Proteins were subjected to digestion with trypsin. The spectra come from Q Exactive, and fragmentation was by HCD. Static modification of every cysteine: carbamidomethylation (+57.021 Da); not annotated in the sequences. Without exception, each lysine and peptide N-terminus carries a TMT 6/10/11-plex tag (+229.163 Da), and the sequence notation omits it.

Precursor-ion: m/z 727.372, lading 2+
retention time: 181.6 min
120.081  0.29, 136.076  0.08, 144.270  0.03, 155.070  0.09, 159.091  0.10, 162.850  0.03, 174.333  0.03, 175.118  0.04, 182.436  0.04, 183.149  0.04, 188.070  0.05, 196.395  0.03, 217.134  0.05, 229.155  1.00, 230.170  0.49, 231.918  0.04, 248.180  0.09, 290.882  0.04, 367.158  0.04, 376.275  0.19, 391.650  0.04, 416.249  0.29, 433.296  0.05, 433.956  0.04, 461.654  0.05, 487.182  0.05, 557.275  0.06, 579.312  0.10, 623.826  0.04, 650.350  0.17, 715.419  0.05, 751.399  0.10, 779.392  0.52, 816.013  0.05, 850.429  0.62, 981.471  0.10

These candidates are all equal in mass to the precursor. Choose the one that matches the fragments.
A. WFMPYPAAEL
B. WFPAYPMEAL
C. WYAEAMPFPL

Option C.

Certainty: 0.99
Explained peaks: [(229.155, "y2"), (416.249, "b1"), (579.312, "b2"), (650.350, "b3"), (779.392, "b4"), (850.429, "b5"), (981.471, "b6"), (751.399, "a4"), (120.081, "imm. F"), (136.076, "imm. Y"), (159.091, "imm. W"), (230.170, "tag ion")]